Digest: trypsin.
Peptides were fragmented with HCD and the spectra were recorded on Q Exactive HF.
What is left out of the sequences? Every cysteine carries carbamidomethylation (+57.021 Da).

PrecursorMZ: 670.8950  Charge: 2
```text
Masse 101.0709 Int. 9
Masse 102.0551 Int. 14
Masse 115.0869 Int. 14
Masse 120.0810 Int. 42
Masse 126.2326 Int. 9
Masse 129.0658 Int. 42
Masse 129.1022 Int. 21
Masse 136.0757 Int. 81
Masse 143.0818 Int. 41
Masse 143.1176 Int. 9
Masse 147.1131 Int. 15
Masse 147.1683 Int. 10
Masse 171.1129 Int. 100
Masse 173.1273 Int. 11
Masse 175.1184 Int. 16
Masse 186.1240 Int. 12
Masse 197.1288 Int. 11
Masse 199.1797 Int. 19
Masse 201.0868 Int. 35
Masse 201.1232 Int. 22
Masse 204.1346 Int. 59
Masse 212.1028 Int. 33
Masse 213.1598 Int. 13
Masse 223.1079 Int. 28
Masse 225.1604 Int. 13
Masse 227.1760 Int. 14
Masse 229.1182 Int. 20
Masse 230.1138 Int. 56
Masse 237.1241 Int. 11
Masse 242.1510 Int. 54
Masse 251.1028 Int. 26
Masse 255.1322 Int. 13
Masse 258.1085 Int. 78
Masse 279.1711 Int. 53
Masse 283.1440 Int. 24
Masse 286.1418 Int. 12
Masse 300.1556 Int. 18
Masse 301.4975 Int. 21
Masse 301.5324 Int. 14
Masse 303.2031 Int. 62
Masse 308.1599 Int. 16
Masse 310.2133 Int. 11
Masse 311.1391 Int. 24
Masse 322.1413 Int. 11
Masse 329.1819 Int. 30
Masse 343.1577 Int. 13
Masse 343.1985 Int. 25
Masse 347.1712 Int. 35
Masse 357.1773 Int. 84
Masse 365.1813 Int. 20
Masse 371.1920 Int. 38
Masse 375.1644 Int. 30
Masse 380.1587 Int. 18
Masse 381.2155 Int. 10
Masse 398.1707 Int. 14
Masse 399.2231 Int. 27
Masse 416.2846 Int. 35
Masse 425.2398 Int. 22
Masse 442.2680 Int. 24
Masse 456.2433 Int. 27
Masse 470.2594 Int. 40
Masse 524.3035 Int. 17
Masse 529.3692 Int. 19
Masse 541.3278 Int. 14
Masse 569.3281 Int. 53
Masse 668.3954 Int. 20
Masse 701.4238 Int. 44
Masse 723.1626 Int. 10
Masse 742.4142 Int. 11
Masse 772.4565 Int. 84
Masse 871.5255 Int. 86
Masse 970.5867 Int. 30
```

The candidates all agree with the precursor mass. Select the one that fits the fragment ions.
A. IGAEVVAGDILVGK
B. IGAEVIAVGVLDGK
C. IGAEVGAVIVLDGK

The answer is A.

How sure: very strong, 99%
Ions assigned: 102.0551 -> imm(E); 129.1022 -> y1-H2O; 143.1176 -> a2; 147.1131 -> y1; 171.1129 -> b2; 186.1240 -> y2-H2O; 204.1346 -> y2; 242.1510 -> b3; 258.1085 -> internal GAE; 286.1418 -> internal GDI; 300.1556 -> internal AEV; 303.2031 -> y3; 343.1985 -> a4; 357.1773 -> internal GAEV; 371.1920 -> b4; 399.2231 -> internal AEVV; 416.2846 -> y4; 442.2680 -> a5; 470.2594 -> b5; 529.3692 -> y5; 569.3281 -> b6; 701.4238 -> y7; 772.4565 -> y8; 871.5255 -> y9; 970.5867 -> y10